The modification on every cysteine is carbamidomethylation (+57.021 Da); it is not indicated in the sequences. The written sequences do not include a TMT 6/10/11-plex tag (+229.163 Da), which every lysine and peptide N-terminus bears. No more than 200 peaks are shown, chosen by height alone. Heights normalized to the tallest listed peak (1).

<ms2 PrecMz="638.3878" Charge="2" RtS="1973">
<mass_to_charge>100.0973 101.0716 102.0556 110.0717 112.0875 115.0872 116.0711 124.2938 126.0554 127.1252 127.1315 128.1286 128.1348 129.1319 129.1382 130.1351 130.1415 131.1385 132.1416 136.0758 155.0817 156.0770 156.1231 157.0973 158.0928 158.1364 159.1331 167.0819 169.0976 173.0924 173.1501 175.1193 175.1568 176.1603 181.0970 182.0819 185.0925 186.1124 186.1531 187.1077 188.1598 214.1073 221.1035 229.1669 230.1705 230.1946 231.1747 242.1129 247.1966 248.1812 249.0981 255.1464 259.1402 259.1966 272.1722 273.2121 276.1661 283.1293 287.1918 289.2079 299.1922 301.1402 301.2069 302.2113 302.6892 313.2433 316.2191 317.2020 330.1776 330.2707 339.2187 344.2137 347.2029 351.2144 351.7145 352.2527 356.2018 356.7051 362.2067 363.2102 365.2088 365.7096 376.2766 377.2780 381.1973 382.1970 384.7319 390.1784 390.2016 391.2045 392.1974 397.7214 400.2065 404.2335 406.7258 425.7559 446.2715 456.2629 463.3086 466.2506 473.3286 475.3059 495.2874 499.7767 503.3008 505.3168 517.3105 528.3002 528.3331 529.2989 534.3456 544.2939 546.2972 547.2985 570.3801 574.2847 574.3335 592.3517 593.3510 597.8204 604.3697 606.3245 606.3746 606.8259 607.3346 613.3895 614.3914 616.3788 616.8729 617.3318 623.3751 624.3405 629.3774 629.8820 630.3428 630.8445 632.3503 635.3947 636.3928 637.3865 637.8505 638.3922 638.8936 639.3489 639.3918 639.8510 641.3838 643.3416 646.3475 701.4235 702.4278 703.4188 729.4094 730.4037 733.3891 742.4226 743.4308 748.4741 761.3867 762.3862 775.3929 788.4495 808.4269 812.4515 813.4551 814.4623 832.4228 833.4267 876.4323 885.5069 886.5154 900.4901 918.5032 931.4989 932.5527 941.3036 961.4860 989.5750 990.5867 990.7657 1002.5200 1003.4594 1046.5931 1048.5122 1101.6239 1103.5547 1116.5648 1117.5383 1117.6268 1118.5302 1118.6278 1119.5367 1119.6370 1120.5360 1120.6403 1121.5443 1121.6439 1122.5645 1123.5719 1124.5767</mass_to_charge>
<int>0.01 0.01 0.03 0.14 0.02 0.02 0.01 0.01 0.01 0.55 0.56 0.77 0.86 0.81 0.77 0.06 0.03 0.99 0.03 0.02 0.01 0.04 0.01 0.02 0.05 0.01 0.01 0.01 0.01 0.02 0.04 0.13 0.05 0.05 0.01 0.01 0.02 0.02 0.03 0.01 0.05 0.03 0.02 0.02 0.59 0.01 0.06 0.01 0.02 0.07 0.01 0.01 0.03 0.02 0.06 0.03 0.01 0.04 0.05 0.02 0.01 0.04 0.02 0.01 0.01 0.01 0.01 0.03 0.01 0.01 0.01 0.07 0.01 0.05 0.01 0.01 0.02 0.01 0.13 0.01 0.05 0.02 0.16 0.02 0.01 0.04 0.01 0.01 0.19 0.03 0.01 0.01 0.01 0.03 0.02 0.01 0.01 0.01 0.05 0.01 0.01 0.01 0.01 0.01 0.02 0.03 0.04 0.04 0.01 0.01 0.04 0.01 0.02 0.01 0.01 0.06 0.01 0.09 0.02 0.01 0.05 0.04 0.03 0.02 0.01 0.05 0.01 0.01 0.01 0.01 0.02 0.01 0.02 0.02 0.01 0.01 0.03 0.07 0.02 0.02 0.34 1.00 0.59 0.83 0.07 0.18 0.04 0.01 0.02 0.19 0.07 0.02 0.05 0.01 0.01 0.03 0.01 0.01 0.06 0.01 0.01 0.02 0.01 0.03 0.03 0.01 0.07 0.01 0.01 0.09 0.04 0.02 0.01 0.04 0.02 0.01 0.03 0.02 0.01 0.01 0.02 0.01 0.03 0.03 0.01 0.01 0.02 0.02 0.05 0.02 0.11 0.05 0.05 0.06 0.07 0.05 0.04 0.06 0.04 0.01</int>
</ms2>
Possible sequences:
- GGPSITASK (0.99)
Modified residues: only the fixed ones | Elemental formula: C50[13C]8H100N12[15N]2O17 | Precursor error: +0.8 ppm | Matched intensity: 60% | From protein: Keratin 8 (krt8, I3JRI8) | Species: Oreochromis niloticus | Residues whose order the peaks leave open: P3-S4
Assigned peaks: 638.3922 (parent^2), 131.1385 (reporter ion), 128.1348 (reporter ion), 129.1319 (reporter ion), 128.1286 (reporter ion), 129.1382 (reporter ion), 230.1705 (intact tag), 638.8936 (parent^2 iso1), 127.1315 (reporter ion), 127.1252 (reporter ion), 376.2766 (y1), 639.3918 (parent^2 iso2), 344.2137 (b2), 635.3947 (y4), 130.1351 (reporter ion), 231.1747 (intact tag iso1), 287.1918 (b1), 613.3895 (a5), 463.3086 (y2), 528.3002 (b4), 641.3838 (b5), 534.3456 (y3), 132.1416 (reporter ion iso1), 742.4226 (b6), 130.1415 (reporter ion), 932.5527 (y7), 377.2780 (y1 iso1), 259.1966 (a1), 629.3774 (parent-H2O^2), 636.3928 (y4 iso1), 900.4901 (b8), 623.3751 (b5-H2O), 629.8820 (parent-H2O^2 iso1), 989.5750 (y8), 748.4741 (y5), 316.2191 (a2), 990.5867 (y8 iso1), 743.4308 (b6 iso1), 614.3914 (a5 iso1), 529.2989 (b4 iso1)

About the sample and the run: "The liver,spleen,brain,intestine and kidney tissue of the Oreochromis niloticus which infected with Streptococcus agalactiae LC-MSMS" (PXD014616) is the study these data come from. This one is from Oreochromis niloticus niloticus. Sample conditions: fraction: 5. Enzyme used for proteolysis: trypsin. The instrument was Q Exactive, and the fragmentation method was HCD.